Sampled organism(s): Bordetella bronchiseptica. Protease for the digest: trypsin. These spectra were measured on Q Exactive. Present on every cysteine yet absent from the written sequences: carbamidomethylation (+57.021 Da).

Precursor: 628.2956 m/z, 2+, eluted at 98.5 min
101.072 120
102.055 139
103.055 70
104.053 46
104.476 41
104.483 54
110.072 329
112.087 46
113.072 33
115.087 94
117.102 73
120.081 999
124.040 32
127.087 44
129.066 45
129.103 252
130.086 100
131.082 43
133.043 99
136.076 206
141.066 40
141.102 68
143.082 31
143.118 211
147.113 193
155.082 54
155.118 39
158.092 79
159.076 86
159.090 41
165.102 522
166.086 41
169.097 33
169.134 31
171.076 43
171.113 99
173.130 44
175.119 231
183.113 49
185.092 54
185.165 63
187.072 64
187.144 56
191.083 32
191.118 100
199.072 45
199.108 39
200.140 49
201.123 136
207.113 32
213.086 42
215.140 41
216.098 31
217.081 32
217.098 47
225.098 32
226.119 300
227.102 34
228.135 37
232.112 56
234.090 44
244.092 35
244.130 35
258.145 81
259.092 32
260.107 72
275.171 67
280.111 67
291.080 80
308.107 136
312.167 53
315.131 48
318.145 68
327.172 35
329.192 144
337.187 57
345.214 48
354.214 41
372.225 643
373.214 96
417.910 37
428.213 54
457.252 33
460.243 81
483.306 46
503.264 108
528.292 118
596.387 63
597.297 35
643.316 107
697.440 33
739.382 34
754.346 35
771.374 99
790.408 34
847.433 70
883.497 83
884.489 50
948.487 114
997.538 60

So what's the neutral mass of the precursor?
1254.577 Da, the result of (m/z minus 1.00728) times 2.

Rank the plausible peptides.
FCTGSSIMPQK
Posterior probability: 99%

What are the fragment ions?
101.07 (imm Q), 104.05 (imm M), 120.08 (imm F), 129.10 (y1-H2O), 130.09 (y1-NH3), 133.04 (imm C(cam)), 147.11 (y1), 258.15 (y2-NH3), 275.17 (y2), 280.11 (a2), 308.11 (b2), 354.21 (y3-H2O), 372.23 (y3), 503.26 (y4), 790.41 (y7), 847.43 (y8), 948.49 (y9)
Probably co-isolated: RQVVLTGENLQDAQPGR, 3+, precursor 627.67. Ions: 175.12 (y1), 329.19 (y3), 457.25 (y4), 483.31 (b4), 528.29 (y5), 596.39 (b5), 643.32 (y6), 697.44 (b6), 771.37 (y7), 883.50 (b8), 997.54 (b9)